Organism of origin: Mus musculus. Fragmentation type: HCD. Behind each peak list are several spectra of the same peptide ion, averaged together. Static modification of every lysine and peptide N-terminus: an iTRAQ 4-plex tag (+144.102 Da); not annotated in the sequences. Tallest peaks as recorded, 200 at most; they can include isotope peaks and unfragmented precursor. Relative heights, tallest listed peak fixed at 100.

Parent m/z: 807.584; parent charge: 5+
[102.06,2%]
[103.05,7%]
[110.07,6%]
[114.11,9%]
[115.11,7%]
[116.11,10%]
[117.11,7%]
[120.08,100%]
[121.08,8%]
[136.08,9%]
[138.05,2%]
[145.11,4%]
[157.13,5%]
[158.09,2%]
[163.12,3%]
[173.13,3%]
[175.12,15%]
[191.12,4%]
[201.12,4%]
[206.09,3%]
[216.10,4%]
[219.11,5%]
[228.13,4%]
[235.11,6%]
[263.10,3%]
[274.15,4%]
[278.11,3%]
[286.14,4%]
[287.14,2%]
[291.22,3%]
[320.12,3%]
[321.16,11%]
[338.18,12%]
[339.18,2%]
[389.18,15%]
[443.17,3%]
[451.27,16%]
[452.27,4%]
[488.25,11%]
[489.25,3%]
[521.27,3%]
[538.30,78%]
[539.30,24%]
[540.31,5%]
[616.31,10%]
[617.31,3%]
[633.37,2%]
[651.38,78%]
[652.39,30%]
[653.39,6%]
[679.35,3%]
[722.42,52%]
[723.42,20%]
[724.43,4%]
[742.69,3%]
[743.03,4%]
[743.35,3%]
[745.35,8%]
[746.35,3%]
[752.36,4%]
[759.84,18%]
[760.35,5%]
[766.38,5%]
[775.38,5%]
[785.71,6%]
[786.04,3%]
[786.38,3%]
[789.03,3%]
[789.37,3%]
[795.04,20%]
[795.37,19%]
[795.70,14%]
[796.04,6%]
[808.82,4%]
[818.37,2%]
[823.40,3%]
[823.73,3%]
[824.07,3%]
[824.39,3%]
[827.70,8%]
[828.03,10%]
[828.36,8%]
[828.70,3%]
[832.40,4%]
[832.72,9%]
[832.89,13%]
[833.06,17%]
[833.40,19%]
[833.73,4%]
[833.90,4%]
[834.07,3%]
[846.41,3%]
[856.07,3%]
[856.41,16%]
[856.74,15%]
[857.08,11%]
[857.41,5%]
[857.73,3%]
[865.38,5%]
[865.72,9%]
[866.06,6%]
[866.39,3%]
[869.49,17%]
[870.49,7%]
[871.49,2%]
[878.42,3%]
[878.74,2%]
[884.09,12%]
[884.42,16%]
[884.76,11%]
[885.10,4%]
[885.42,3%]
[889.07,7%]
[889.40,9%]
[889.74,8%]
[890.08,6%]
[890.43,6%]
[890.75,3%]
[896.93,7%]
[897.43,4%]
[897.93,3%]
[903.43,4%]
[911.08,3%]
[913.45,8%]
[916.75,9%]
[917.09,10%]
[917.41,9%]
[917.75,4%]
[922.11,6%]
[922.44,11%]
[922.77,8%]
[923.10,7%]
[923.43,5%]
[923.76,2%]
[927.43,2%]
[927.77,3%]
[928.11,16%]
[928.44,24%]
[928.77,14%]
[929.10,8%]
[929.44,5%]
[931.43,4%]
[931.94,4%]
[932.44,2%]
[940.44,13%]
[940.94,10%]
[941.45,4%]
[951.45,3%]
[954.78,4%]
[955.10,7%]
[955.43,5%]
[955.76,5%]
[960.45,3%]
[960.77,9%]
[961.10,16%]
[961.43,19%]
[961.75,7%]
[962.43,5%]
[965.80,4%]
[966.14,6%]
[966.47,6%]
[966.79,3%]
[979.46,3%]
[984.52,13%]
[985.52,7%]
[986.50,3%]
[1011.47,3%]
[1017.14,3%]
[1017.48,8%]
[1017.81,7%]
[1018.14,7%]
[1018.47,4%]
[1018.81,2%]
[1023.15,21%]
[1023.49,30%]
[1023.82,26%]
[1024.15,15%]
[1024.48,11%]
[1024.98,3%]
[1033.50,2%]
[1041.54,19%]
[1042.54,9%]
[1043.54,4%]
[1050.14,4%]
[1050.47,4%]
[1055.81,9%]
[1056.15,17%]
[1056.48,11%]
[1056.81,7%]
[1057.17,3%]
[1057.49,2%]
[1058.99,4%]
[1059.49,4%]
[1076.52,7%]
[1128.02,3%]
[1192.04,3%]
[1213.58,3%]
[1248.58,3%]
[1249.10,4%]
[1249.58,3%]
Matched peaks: [(175.12, "y1"), (338.18, "y2"), (451.27, "y3"), (538.30, "y4"), (651.38, "y5"), (722.42, "y6"), (869.49, "y7"), (984.52, "y8"), (1041.54, "y9"), (521.27, "y9²⁺"), (274.15, "b1"), (389.18, "b2"), (488.25, "b3"), (616.31, "b4"), (745.35, "b5"), (846.41, "b6"), (775.38, "b11²⁺"), (832.89, "b12²⁺"), (896.93, "b13²⁺"), (827.70, "b19³⁺"), (865.38, "b20³⁺"), (889.07, "b21³⁺"), (960.77, "b23³⁺"), (1017.48, "b25³⁺"), (1055.81, "b26³⁺"), (158.09, "y1-NH3"), (321.16, "y2-NH3"), (633.37, "y5-H2O"), (766.38, "b11-H2O²⁺"), (824.39, "b12-NH3²⁺"), (931.43, "b14-H3PO4²⁺"), (1058.99, "b17-H3PO4²⁺"), (1192.04, "b19-H3PO4²⁺"), (1248.58, "b20-H3PO4²⁺"), (173.13, "int. IS-CO"), (191.12, "int. FA-CO"), (201.12, "int. IS"), (216.10, "int. SQ"), (219.11, "int. FA"), (228.13, "int. VQ"), (235.11, "int. DF-CO"), (263.10, "int. DF"), (286.14, "int. LGD"), (287.14, "int. ATN"), (320.12, "int. GDF"), (102.06, "imm. E"), (110.07, "imm. H"), (120.08, "imm. F"), (136.08, "imm. Y"), (145.11, "cleaved tag"), (114.11, "tag reporter"), (115.11, "tag reporter"), (116.11, "tag reporter"), (117.11, "tag reporter"), (121.08, "imm. F iso1"), (339.18, "y2 iso1"), (452.27, "y3 iso1"), (489.25, "b3 iso1"), (539.30, "y4 iso1"), (540.31, "y4 iso2"), (617.31, "b4 iso1"), (652.39, "y5 iso1"), (653.39, "y5 iso2"), (723.42, "y6 iso1"), (724.43, "y6 iso2"), (746.35, "b5 iso1"), (828.03, "b19³⁺ iso1"), (828.36, "b19³⁺ iso2"), (828.70, "b19³⁺ iso3"), (833.40, "b12²⁺ iso1"), (833.90, "b12²⁺ iso2"), (865.72, "b20³⁺ iso1"), (866.06, "b20³⁺ iso2"), (866.39, "b20³⁺ iso3"), (870.49, "y7 iso1"), (871.49, "y7 iso2"), (889.40, "b21³⁺ iso1"), (889.74, "b21³⁺ iso2"), (890.08, "b21³⁺ iso3"), (897.43, "b13²⁺ iso1"), (897.93, "b13²⁺ iso2"), (931.94, "b14-H3PO4²⁺ iso1"), (932.44, "b14-H3PO4²⁺ iso2"), (961.10, "b23³⁺ iso1"), (961.43, "b23³⁺ iso2"), (961.75, "b23³⁺ iso3"), (985.52, "y8 iso1"), (986.50, "y8 iso2"), (1017.81, "b25³⁺ iso1"), (1018.14, "b25³⁺ iso2"), (1018.47, "b25³⁺ iso3"), (1042.54, "y9 iso1"), (1043.54, "y9 iso2"), (1056.15, "b26³⁺ iso1"), (1056.48, "b26³⁺ iso2"), (1056.81, "b26³⁺ iso3"), (1059.49, "b17-H3PO4²⁺ iso1"), (1249.10, "b20-H3PO4²⁺ iso1"), (1249.58, "b20-H3PO4²⁺ iso2")]
Peptide: EDVQETDTSQKDQS[Phospho]PASHEIATNLGDFAISLYR
Probability: 60%
Alternative assignments: EDVQETDTSQKDQSPAS[Phospho]HEIATNLGDFAISLYR 30%
The peaks do not settle the modification site.